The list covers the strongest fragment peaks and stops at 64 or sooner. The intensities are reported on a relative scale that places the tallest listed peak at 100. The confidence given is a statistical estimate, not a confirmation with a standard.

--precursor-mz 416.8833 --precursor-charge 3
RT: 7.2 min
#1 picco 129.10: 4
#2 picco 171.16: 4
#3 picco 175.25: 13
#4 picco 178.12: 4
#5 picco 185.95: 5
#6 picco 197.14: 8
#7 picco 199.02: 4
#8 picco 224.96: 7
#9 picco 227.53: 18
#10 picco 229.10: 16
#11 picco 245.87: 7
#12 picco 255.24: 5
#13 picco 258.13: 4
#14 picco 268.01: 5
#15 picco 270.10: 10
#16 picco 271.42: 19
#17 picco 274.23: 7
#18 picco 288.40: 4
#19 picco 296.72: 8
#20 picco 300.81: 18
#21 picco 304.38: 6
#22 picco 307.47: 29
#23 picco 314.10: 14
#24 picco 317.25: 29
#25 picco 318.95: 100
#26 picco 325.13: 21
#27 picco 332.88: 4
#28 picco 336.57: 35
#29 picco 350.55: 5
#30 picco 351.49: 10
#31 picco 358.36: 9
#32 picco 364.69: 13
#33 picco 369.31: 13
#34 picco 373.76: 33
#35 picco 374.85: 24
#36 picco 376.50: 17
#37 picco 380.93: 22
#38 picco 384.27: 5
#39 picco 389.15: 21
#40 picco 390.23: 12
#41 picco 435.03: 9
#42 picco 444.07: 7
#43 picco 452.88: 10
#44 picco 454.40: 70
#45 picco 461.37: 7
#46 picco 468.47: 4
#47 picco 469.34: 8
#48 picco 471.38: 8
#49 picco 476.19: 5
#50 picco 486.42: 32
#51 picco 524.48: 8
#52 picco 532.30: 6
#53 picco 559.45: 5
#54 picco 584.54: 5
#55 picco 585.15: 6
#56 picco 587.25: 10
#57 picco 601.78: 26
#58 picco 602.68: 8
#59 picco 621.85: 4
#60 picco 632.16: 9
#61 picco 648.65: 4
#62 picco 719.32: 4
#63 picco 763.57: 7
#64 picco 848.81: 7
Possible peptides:
1. RGSGKDGHHAAR - 99%
Mods: none; Calculated mass: 1247.6232 Da; Share of listed intensity explained: 23%; Bonds covered: 6 of 11; Source protein: Myelin basic protein (MBP, P02687); Protein's organism: Bos taurus; Stretches of unproven order: R1-G4, G7-H8
Peak identities:
mz,ion
175.25,y1
197.14,b2-NH3
317.25,y3
325.13,y6 2+
358.36,b4
454.40,y4
468.47,b5-H2O
469.34,b5-NH3
486.42,b5
763.57,y7

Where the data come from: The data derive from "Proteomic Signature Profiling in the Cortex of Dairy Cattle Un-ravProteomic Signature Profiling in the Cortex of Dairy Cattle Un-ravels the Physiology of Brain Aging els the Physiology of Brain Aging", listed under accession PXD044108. The material is from Bos taurus. Experimental condition: material: brain cortex; health: healthy; treatment: adult (7-12 years). Enzymatic digestion was performed using trypsin. Fragmentation: CID; instrument: LTQ Orbitrap. Fragment masses are of low resolution, good to about 0.5 m/z.